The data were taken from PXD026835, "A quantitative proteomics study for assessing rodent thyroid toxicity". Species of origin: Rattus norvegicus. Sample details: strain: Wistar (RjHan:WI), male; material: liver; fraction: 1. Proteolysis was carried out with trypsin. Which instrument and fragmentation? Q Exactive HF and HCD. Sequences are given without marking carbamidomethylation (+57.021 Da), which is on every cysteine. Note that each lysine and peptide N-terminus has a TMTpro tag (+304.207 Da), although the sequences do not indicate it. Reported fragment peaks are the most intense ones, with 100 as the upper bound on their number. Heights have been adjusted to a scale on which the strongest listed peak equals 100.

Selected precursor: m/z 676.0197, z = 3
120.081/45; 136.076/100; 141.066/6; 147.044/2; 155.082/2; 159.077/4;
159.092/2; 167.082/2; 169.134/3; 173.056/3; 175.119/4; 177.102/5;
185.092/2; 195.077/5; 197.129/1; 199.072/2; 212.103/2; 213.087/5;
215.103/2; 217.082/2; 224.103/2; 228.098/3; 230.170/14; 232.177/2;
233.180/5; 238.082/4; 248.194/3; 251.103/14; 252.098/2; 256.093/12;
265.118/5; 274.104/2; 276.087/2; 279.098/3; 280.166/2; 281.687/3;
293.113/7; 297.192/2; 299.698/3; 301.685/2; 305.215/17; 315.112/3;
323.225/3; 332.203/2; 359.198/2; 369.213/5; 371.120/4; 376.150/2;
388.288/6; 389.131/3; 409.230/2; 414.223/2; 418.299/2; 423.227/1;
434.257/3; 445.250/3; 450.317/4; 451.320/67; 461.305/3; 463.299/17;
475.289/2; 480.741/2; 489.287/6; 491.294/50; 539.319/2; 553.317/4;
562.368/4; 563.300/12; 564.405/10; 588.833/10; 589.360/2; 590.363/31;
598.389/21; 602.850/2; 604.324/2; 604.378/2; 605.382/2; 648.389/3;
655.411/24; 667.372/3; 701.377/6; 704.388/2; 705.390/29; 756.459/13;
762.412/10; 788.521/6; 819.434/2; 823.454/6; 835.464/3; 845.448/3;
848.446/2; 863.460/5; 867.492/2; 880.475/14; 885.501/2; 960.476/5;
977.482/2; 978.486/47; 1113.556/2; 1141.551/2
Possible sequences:
- WVDGTDYETGFK (prob. 99%)
Modified residues: only the fixed ones
Molecular formula: C81[13C]14H138N16[15N]4O28
Calculated mass: 2025.0341 Da
Error: +1.6 ppm
Intensity explained: 71%
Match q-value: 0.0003
Source protein: Asialoglycoprotein receptor 1 (Asgr1, P02706)
Organism: Rattus norvegicus
Assignments: 120.081 -> imm. F | 136.076 -> imm. Y | 141.066 -> int GT-H2O | 159.077 -> int GT | 159.092 -> imm. W | 173.056 -> int DG | 199.072 -> int TD-H2O | 215.103 -> int VD | 217.082 -> int TD | 251.103 -> int DY-CO | 256.093 -> int DGT-H2O | 265.118 -> int YE-CO | 274.104 -> int DGT | 279.098 -> int DY | 293.113 -> int YE | 299.698 -> y2++ | 305.215 -> intact tag | 389.131 -> int DGTD | 451.320 -> y1 | 463.299 -> a1 | 491.294 -> b1 | 562.368 -> a2 | 590.363 -> b2 | 598.389 -> y2 | 655.411 -> y3 | 705.390 -> b3 | 756.459 -> y4 | 762.412 -> b4 | 835.464 -> a5 | 845.448 -> b5-H2O | 863.460 -> b5 | 867.492 -> y5-H2O | 885.501 -> y5 | 960.476 -> b6-H2O | 978.486 -> b6 | 1113.556 -> a7 | 1141.551 -> b7